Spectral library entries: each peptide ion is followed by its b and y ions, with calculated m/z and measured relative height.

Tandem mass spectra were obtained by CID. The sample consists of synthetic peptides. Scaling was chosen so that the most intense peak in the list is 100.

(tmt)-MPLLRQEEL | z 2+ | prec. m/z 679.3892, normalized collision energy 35
361.211	37	b1
420.770	12	b5 2+
458.263	2	b2
484.799	5	b6 2+
499.287	2	y8 2+
549.321	37	b7 2+
571.348	18	b3
613.842	58	b8 2+
674.347	1	y5
684.432	11	b4
787.431	4	y6
840.533	4	b5
900.515	2	y7
997.568	100	y8
1097.634	1	b7

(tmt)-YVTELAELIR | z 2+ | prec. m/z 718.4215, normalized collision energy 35
288.203	3	y2
393.234	63	b1
401.287	52	y3
492.302	44	b2
530.330	7	y4
593.350	22	b3
601.367	14	y5
714.451	13	y6
722.392	33	b4
835.476	48	b5
843.493	19	y7
906.513	36	b6
944.541	67	y8
1035.556	100	b7
1043.609	79	y9
1148.640	45	b8
1261.724	20	b9

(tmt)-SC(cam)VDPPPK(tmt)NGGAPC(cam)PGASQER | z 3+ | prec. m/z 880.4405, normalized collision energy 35
477.233	1	b2
576.301	2	b3
691.328	81	b4
727.397	2	b9 2+
744.363	2	y7
784.419	1	b11 2+
819.937	5	b12 2+
926.470	4	y16 2+
948.479	4	b14 2+
974.997	100	y17 2+
1001.447	5	y9
1186.527	1	y12
1233.101	2	b20 2+
1300.570	1	y13

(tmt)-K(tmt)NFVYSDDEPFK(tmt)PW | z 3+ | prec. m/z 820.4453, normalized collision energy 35
302.150	11	y2
351.239	4	b2 2+
424.773	19	b3 2+
452.268	6	y5 2+
474.308	28	b4 2+
555.839	17	b5 2+
574.303	4	y7 2+
587.428	4	b1
599.355	13	b6 2+
656.869	51	b7 2+
659.408	8	y3
701.471	2	b2
714.382	100	b8 2+
756.864	2	y10 2+
778.904	64	b9 2+
806.476	6	y4
827.430	6	b10 2+
848.539	4	b3
900.964	8	b11 2+
903.529	57	y5
947.608	8	b4
1032.572	17	y6
1079.593	62	b12 2+
1110.671	4	b5
1147.599	15	y7
1262.625	4	y8
1312.730	2	b7
1349.657	6	y9
1427.757	6	b8
1512.721	6	y10
1556.800	8	b9

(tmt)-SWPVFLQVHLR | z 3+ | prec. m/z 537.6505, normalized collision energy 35
175.119	8	y1
213.135	5	y3 2+
262.669	4	y4 2+
288.203	13	y2
326.698	5	y5 2+
383.240	26	y6 2+
425.262	52	y3
456.774	49	y7 2+
503.282	49	b2
506.309	4	y8 2+
524.330	80	y4
554.835	4	y9 2+
600.334	3	b3
647.875	2	y10 2+
652.389	79	y5
662.374	28	b9 2+
699.403	100	b4
718.916	17	b10 2+
765.473	39	y6
846.471	65	b5
912.541	37	y7
959.555	10	b6
1011.610	1	y8
1087.614	4	b7
1186.682	5	b8

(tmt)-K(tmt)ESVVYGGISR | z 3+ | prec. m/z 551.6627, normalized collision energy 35
175.119	6	y1
245.143	4	y5 2+
262.151	1	y2
294.218	5	b1 2+
358.739	40	b2 2+
376.208	2	y7 2+
402.255	40	b3 2+
432.257	4	y4
451.789	55	b4 2+
489.278	21	y5
501.323	44	b5 2+
533.780	2	y10 2+
582.855	16	b6 2+
611.366	19	b7 2+
639.877	100	b8 2+
652.341	36	y6
696.419	33	b9 2+
716.471	2	b2
739.935	32	b10 2+
751.410	28	y7
803.503	1	b3
850.478	8	y8
902.571	3	b4
937.510	14	y9
1001.640	3	b5
1066.553	5	y10
1278.746	2	b8

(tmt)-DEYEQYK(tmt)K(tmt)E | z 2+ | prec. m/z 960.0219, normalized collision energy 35
345.197	19	b1
474.240	15	b2
505.318	14	y2
513.323	3	y4 2+
577.353	15	y5 2+
637.303	11	b3
641.874	6	y6 2+
707.866	5	b7 2+
723.406	22	y7 2+
766.346	26	b4
787.927	100	y8 2+
862.576	18	y3
894.404	17	b5
1025.640	16	y4
1057.468	6	b6
1153.698	13	y5
1282.741	5	y6
1414.725	4	b7
1445.804	6	y7
1574.847	2	y8

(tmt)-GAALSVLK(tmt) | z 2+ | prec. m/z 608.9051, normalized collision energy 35
287.192	19	b1
358.229	40	b2
376.276	79	y1
429.266	72	b3
430.294	8	y6 2+
489.360	87	y2
542.350	72	b4
588.428	38	y3
629.382	47	b5
675.460	100	y4
728.450	55	b6
788.544	54	y5
841.534	54	b7
859.581	60	y6
930.619	17	y7

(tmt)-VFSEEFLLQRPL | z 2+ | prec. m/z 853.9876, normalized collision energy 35
329.239	72	b1
385.256	11	y3
476.307	56	b2
513.314	33	y4
563.339	28	b3
626.398	44	y5
689.872	6	y11 2+
692.382	61	b4
739.482	89	y6
788.440	44	b11 2+
821.424	100	b5
886.551	61	y7
968.493	61	b6
1015.594	39	y8
1081.577	56	b7
1144.636	17	y9
1194.661	33	b8
1231.668	33	y10
1322.719	22	b9
1378.737	39	y11
1478.820	33	b10